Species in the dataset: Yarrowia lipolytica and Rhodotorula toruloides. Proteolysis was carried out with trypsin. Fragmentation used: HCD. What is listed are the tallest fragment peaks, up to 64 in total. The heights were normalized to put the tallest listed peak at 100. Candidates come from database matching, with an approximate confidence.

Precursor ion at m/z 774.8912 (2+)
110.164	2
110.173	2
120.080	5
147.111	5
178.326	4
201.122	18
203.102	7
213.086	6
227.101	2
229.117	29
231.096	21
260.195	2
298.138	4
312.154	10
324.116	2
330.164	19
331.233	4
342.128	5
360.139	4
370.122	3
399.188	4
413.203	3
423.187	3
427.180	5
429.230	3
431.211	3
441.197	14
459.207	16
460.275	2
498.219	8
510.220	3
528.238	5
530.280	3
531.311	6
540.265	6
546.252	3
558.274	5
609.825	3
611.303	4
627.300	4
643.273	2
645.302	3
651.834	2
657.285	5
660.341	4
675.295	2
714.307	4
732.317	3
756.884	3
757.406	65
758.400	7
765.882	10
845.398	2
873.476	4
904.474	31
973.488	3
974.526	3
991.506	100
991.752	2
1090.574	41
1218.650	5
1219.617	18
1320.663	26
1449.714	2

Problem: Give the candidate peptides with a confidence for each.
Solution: VETEVSFPEAEAIK
Confidence: 99%

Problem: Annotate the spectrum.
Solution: Imm-F 120.08; y(1) 147.11; a(2) 201.12; internal-ET-CO 203.10; internal-ET-H2O 213.09; internal-PE 227.10; b(2) 229.12; internal-ET 231.10; y(2) 260.20; internal-PEA 298.14; b(3)-H2O 312.15; b(3) 330.16; y(3) 331.23; internal-ETE-H2O 342.13; internal-ETE 360.14; internal-PEAE 427.18; a(4) 431.21; b(4)-H2O 441.20; b(4) 459.21; y(4) 460.28; internal-PEAEA 498.22; a(5) 530.28; y(5) 531.31; b(5)-H2O 540.27; b(5) 558.27; internal-PEAEAI 611.30; b(6)-H2O 627.30; b(6) 645.30; y(12)-H2O^2 651.83; y(7) 757.41; p-H2O^2 765.88; y(8) 904.47; y(9)-H2O 973.49; y(9) 991.51; y(10) 1090.57; y(11) 1219.62; y(12) 1320.66; y(13) 1449.71

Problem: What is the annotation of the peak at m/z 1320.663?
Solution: That's y(12) at m/z 1320.663, in other words the last 12 residues (TEVSFPEAEAIK), charge 1+.

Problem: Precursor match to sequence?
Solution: The m/z calculates to 774.8932, so the error is -2.6 ppm.

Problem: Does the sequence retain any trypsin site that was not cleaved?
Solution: Zero missed sites.

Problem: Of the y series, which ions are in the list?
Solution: y1, y2, y3, y4, y5, y7, y8, y9, y10, y11, y12 and y13.